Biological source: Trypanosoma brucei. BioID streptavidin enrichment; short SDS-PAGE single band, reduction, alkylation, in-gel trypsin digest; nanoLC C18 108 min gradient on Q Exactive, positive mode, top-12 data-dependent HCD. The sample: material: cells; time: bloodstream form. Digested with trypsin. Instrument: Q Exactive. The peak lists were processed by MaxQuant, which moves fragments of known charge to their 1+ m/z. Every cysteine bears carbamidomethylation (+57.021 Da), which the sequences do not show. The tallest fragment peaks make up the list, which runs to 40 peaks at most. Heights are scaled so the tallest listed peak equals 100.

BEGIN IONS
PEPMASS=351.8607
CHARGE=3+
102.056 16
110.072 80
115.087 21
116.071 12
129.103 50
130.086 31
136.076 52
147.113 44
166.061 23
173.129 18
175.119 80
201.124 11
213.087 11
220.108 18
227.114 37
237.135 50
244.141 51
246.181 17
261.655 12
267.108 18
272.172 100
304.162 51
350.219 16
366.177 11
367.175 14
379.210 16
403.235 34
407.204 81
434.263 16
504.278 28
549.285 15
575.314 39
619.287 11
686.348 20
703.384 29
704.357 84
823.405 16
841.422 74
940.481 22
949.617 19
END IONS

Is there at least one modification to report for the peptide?
No.

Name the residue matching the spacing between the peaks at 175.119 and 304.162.
Subtraction gives 129.043, which matches the residue mass of glutamate (E) (129.043).

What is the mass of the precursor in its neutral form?
The expression (m/z − 1.00728) × 3 evaluates to 1052.560 Da.

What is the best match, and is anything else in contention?
IVHEATVER [almost certain, 99%]

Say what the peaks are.
y1 175.119, y2 304.162, y3 403.235, y4 504.278, y5 575.314, y6 704.357, y7 841.422, y8 940.481, b3 350.219, y6-H2O 686.348, y7-H2O 823.405, internal-TV-CO 173.129, internal-TV 201.124, internal-VH 237.135, internal-HE 267.108, internal-VHE 366.177, immonium E 102.056, immonium H 110.072